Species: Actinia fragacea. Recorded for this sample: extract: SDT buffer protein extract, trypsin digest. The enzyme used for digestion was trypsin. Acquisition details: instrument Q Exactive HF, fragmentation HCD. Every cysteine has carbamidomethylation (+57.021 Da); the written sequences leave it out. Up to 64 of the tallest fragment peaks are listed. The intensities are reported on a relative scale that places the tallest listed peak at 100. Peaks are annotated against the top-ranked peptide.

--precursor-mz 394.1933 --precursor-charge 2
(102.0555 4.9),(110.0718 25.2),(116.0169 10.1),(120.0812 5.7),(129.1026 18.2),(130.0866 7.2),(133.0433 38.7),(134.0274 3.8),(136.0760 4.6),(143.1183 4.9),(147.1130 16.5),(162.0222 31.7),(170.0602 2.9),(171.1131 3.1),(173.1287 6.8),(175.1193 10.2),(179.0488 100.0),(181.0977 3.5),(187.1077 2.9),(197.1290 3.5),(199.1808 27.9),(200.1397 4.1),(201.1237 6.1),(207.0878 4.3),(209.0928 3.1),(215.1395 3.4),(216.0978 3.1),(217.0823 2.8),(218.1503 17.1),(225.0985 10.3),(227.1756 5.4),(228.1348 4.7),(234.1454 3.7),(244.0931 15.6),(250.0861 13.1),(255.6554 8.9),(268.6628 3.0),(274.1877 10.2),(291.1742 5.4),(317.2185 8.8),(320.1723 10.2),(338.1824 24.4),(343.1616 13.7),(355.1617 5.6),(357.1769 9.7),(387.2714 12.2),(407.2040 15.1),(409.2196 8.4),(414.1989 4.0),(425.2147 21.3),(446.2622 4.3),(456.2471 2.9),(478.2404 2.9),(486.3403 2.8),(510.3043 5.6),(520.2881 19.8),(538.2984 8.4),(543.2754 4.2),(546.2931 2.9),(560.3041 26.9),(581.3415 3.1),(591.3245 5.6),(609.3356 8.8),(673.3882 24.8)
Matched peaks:
110.0718	Imm-H
133.0433	Imm-C(cam)
173.1287	a2
179.0488	y1
201.1237	b2
250.0861	y2
320.1723	b3-H2O
338.1824	b3
407.2040	b4-H2O
409.2196	int HSLA
425.2147	b4
510.3043	a5
520.2881	b5-H2O
538.2984	b5
581.3415	a6
591.3245	b6-H2O
609.3356	b6
Top hit: SIHSLAC [70%]; SLHSLAC [25%]
I/L variants: identical fragment masses.
Precursor neutral mass: 786.372 Da